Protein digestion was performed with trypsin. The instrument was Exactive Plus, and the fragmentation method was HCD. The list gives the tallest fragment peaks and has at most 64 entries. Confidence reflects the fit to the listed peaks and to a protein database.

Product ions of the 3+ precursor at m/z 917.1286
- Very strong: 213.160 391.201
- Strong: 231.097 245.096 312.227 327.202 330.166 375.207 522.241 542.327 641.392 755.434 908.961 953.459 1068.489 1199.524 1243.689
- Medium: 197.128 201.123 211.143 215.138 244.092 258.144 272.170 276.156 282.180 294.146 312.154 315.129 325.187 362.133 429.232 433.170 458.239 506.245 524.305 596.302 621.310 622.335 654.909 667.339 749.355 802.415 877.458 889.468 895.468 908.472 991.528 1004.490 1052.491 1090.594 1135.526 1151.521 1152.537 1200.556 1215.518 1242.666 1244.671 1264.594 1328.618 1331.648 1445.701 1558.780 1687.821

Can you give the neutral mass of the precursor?
Neutral mass: 2748.364 Da; formula: (m/z − 1.00728) × 3.

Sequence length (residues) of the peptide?
The peptide has 25 residues.

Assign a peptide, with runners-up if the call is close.
VIVTEVNPIAANEALM(ox)DGFQVMPM(ox)K (prob. 0.90) or VIVTEVNPIAANEALM(ox)DGFQVM(ox)PMK (prob. 0.05)
The fragments leave the site open.

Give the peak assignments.
294.146 y2
391.201 y3
522.241 y4
621.310 y5
749.355 y6
953.459 y8
1068.489 y9
1215.518 y10
1328.618 y11
213.160 b2
312.227 b3
542.327 b5
641.392 b6
755.434 b7
327.202 y3-CH4SO
1004.490 y9-CH4SO
1151.521 y10-CH4SO
524.305 b5-H2O
1090.594 b11-NH3
282.180 int. PIA
312.154 int. VTE-H2O
315.129 int. ANE
325.187 int. NPI
330.166 int. VTE
429.232 int. VTEV
506.245 int. FQVM
596.302 int. PIAANE